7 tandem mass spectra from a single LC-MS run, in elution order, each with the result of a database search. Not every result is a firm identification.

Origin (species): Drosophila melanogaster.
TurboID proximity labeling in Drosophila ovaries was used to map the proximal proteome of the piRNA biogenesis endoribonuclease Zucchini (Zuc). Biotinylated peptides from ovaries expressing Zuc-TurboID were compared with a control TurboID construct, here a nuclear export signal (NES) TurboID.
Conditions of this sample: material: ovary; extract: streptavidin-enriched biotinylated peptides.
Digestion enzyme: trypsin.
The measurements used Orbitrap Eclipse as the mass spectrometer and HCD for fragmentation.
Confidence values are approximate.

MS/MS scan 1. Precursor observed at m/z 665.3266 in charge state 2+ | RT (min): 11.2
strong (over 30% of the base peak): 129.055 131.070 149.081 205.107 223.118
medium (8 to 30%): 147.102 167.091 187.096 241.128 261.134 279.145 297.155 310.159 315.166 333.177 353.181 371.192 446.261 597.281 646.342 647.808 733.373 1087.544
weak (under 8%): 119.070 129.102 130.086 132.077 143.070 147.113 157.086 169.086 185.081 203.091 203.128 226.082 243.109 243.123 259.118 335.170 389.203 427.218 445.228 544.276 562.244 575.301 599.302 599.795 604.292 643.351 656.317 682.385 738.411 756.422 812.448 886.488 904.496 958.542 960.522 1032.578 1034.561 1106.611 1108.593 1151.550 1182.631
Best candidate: NQK(+226.08)SAELGEK [fairly confident]
Molecular formula: C55H92N16O20S | Protein match: RE66761p (Tom70, Q8MT29)
Ions assigned: 129.10 (y1-H2O) | 130.09 (y1-NH3) | 147.11 (y1) | 226.08 (b2-NH3) | 243.11 (b2) | 315.17 (y3-H2O) | 333.18 (y3) | 371.19 (internal AELG) | 446.26 (y4) | 544.28 (y8 2+) | 575.30 (y5) | 597.28 (b3) | 599.30 (y9-H2O 2+) | 599.80 (y9-NH3 2+) | 646.34 (y6) | 656.32 (precursor-H2O 2+) | 733.37 (y7) | 1087.54 (y8)

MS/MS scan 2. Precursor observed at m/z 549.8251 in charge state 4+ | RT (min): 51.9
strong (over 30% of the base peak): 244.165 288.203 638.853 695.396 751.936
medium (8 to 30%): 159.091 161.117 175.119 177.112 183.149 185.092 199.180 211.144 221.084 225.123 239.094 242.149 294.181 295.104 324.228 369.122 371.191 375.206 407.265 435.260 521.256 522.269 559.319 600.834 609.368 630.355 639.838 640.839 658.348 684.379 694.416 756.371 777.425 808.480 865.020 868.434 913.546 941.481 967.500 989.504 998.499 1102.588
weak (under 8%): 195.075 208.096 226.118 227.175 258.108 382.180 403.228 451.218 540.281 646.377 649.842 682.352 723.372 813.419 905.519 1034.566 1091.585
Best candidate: LQEPLLLLGK(+57.02)EKFAGVDIR [tentative]; else LQEPLLLLGKE(+57.02)KFAGVDIR [doubtful]; else LQEPLLLLGKEK(+57.02)FAGVDIR [doubtful]
Ions assigned under the best match: 175.12 (y1) | 183.15 (internal PL-CO) | 199.18 (internal LL-CO) | 211.14 (internal PL) | 225.12 (b2-NH3) | 227.18 (internal LL) | 242.15 (b2) | 258.11 (internal QE) | 288.20 (y2) | 324.23 (internal PLL) | 371.19 (b3) | 403.23 (y3) | 451.22 (b4-NH3) | 559.32 (y5) | 609.37 (y16 3+) | 630.36 (y6) | 638.85 (y11 2+) | 694.42 (b6) | 695.40 (y12 2+) | 751.94 (y13 2+) | 777.43 (y7) | 808.48 (y14 2+) | 865.02 (y15 2+) | 905.52 (y8) | 913.55 (y16 2+) | 1034.57 (y9)

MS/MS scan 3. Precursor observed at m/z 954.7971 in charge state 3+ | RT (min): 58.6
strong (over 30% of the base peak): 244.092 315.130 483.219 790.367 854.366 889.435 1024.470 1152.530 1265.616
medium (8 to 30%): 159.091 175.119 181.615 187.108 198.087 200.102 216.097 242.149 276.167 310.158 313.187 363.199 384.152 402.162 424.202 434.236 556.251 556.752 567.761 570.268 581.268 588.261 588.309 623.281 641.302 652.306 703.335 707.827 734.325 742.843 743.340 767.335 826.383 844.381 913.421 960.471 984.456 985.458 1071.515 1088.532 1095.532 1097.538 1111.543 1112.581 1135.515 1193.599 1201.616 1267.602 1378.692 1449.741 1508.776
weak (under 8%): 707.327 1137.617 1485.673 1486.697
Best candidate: NEASVSANASK(+226.08)QALLQAVSDAM(+15.99)ASTR [fairly confident]
Molecular formula: C116H196N36O44S2 | Protein match: Glycylpeptide N-tetradecanoyltransferase (Nmt, O61613)
Ions assigned: 175.12 (y1) | 187.11 (internal SV) | 200.10 (internal QA) | 216.10 (a2) | 242.15 (internal LQ) | 244.09 (b2) | 276.17 (y2) | 313.19 (internal QAL) | 315.13 (b3) | 363.20 (y3) | 384.15 (b4-H2O) | 402.16 (b4) | 434.24 (y4) | 483.22 (b5-H2O) | 567.76 (y11-H2O 2+) | 570.27 (internal SK(+226.08)Q) | 581.27 (y5) | 588.26 (b6) | 588.31 (y6-CH4SO) | 641.30 (internal ASK(+226.08)Q) | 652.31 (y6) | 703.34 (y7-CH4SO) | 707.33 (b12 2+) | 707.83 (b12 2+ 13C) | 734.33 (b13-NH3 2+) | 742.84 (b13 2+) | 743.34 (b13 2+ 13C) | 767.34 (y7) | 790.37 (y8-CH4SO) | 844.38 (b9) | 854.37 (y8) | 889.44 (y9-CH4SO) | 960.47 (y10-CH4SO) | 1024.47 (y10) | 1088.53 (y11-CH4SO) | 1152.53 (y11) | 1201.62 (y12-CH4SO) | 1265.62 (y12) | 1378.69 (y13) | 1449.74 (y14)

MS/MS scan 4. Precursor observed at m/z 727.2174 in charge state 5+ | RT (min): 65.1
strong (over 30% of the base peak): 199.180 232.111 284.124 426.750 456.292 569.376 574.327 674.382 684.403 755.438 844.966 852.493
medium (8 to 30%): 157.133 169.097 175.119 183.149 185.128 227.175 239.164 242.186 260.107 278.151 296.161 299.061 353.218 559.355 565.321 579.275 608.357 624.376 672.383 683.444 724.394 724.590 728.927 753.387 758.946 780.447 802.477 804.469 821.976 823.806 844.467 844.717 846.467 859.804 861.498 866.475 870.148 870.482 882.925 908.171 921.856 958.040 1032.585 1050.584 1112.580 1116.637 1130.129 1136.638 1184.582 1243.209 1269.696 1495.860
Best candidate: LLTQARPQLDVFLK(+57.02)YAKVELTPPTPADIPAIR [doubtful]
Ions assigned: 157.13 (internal AI-CO) | 169.10 (internal PA) | 175.12 (y1) | 185.13 (internal AI) | 199.18 (a2) | 227.18 (b2) | 278.15 (internal TPP-H2O) | 284.12 (internal PAD) | 296.16 (internal TPP) | 426.75 (y8 2+) | 456.29 (y4) | 565.32 (y11-H2O 2+) | 569.38 (y5) | 574.33 (y11 2+) | 579.28 (internal PPTPAD) | 672.38 (y13-H2O 2+) | 684.40 (y6) | 755.44 (y7) | 852.49 (y8) | 861.50 (b22 3+) | 958.04 (b16 2+) | 1032.59 (y10-H2O) | 1050.58 (y10) | 1116.64 (y20-H2O 2+) | 1136.64 (b10) | 1243.21 (b21 2+) | 1495.86 (b13)

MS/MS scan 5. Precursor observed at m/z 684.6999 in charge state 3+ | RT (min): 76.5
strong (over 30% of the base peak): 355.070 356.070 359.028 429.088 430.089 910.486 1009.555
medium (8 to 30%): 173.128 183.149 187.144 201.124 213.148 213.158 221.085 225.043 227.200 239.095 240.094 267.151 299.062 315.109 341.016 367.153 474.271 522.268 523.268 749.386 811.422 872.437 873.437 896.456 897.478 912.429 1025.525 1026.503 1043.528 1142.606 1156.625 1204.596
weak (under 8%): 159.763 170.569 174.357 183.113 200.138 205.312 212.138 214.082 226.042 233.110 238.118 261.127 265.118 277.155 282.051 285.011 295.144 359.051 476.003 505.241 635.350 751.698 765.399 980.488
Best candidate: (+57.02)-NSLRPWVVFFNINNFK [tentative]
Ions assigned: 277.16 (y2-NH3) | 505.24 (y4-NH3) | 522.27 (y4) | 635.35 (y5) | 749.39 (y6) | 811.42 (b6) | 896.46 (y7) | 897.48 (y14 2+) | 910.49 (b7) | 1009.56 (b8) | 1026.50 (y8-NH3) | 1043.53 (y8) | 1142.61 (y9) | 1156.63 (b9)

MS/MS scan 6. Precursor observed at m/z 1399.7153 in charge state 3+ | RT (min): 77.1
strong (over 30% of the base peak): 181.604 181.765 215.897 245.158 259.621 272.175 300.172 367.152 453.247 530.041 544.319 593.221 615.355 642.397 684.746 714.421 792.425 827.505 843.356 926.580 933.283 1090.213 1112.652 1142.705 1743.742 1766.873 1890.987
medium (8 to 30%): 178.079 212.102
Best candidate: IWNTETNTLYQEFTPNLQLSGSC(+57.02)TALTWVLVAGSRPK at M+1 [tentative]
Ions assigned: 272.18 (a2) | 300.17 (b2) | 453.25 (internal PNLQ) | 544.32 (y5) | 615.36 (y6) | 714.42 (y7) | 827.51 (y8) | 926.58 (y9) | 1112.65 (y10)

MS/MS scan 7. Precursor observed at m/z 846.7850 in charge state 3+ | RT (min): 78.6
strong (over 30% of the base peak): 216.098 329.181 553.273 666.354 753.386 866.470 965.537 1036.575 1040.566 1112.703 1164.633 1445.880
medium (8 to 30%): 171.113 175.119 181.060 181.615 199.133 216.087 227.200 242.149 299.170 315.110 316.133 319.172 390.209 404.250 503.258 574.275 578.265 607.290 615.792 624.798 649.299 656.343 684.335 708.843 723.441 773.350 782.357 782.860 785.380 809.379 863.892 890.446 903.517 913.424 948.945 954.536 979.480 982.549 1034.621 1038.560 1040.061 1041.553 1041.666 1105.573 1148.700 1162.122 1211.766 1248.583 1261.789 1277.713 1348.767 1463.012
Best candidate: SQLMN(+0.98)GTSMAAPHVAGAVALLISGLK [fairly confident]
Molecular formula: C110H188N30O34S2 | Protein match: Tripeptidyl-peptidase 2 (TppII, Q9V6K1)
Ions assigned: 216.10 (b2) | 242.15 (internal AVA) | 299.17 (internal VAGA) | 329.18 (b3) | 404.25 (y4) | 723.44 (y15 2+) | 903.52 (y19 2+) | 982.55 (y21 2+) | 1040.06 (y22 2+) | 1040.57 (y22 2+ 13C) | 1041.67 (y11) | 1105.57 (y23 2+) | 1112.70 (y12) | 1162.12 (y24 2+) | 1211.77 (y13) | 1445.88 (y15)